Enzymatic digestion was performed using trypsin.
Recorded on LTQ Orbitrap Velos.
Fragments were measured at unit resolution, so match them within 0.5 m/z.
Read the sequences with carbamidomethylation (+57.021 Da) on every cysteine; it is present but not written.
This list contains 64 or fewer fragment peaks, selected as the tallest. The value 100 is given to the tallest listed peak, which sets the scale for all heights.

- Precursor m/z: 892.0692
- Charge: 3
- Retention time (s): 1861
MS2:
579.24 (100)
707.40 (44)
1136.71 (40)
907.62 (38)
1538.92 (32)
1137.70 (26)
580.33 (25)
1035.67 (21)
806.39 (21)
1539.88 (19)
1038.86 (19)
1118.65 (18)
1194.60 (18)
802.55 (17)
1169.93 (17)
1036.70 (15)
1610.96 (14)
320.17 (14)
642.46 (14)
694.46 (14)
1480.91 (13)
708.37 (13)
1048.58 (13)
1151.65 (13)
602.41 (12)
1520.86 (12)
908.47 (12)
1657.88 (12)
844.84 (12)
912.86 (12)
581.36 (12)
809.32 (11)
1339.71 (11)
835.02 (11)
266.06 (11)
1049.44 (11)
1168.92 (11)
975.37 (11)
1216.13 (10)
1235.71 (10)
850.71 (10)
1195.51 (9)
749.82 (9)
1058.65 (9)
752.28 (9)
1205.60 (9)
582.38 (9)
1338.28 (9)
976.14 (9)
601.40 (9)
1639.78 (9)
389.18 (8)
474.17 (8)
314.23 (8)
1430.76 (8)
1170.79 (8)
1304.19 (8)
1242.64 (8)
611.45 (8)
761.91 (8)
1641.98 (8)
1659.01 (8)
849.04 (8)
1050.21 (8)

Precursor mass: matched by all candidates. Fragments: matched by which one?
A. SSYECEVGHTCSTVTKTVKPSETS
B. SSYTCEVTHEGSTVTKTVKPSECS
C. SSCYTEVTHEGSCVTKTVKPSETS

The peptide is SSYTCEVTHEGSTVTKTVKPSECS (B). Counting the matched b and y ions gives 5 for A, 17 for B and 8 for C.

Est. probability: 0.99
Interpreted peaks: {"579.24": "y(5)", "707.40": "y(6)", "1136.71": "y(10)", "907.62": "y(8)", "1538.92": "b(14)", "1137.70": "y(10) 13C", "580.33": "y(5) 13C", "1035.67": "y(9)", "806.39": "y(7)", "1539.88": "b(14) 13C", "1038.86": "y(19)^2+", "1118.65": "y(20)^2+ or y(10)-18", "1194.60": "b(10)", "1036.70": "y(9) 13C", "320.17": "b(3)-18", "1480.91": "y(14)", "708.37": "y(6) 13C", "1048.58": "b(19)^2+ or b(9)-17", "908.47": "y(8) 13C", "1235.71": "y(11)", "1195.51": "b(10) 13C", "1639.78": "b(15)"}